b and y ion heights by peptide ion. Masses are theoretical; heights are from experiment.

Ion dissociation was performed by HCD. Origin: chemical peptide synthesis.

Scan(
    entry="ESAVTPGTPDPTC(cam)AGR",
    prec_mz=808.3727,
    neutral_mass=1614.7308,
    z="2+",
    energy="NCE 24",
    peak_list=[(217.082, 2, "b2"), (232.140, 3, "y2"), (288.119, 28, "b3"), (303.178, 2, "y3"), (387.187, 26, "b4"), (437.198, 2, "y8^2"), (463.208, 2, "y4"), (487.722, 1, "y9^2"), (488.235, 41, "b5"), (564.759, 63, "y11^2"), (585.288, 2, "b6"), (615.283, 41, "y12^2"), (642.309, 2, "b7"), (661.309, 22, "y6"), (664.817, 2, "y13^2"), (700.335, 1, "y14^2"), (743.357, 9, "b8"), (873.388, 32, "y8"), (974.436, 3, "y9"), (1031.458, 5, "y10"), (1128.510, 100, "y11"), (1229.558, 25, "y12"), (1328.626, 2, "y13")]
)

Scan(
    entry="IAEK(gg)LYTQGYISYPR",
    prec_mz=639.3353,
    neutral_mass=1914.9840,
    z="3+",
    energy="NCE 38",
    peak_list=[(175.119, 15, "y1"), (185.128, 28, "b2"), (272.172, 30, "y2"), (314.171, 4, "b3"), (435.235, 20, "y3"), (467.256, 7, "b7^2"), (522.267, 100, "y4"), (556.309, 13, "b4"), (635.351, 67, "y5"), (669.393, 5, "b5"), (798.414, 24, "y6"), (832.456, 3, "b6"), (855.436, 73, "y7"), (983.495, 20, "y8"), (1084.542, 21, "y9"), (1247.605, 20, "y10"), (1360.690, 11, "y11")]
)

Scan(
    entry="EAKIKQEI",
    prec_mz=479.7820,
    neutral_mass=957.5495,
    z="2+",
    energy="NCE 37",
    peak_list=[(132.102, 100, "y1"), (201.087, 12, "b2"), (261.145, 8, "y2"), (329.182, 17, "b3"), (349.713, 8, "b6^2"), (379.742, 19, "y6^2"), (389.203, 23, "y3"), (415.261, 10, "y7^2"), (442.266, 35, "b4"), (517.298, 77, "y4"), (570.361, 8, "b5"), (630.382, 38, "y5"), (698.420, 15, "b6"), (758.477, 29, "y6"), (827.462, 8, "b7"), (829.514, 4, "y7")]
)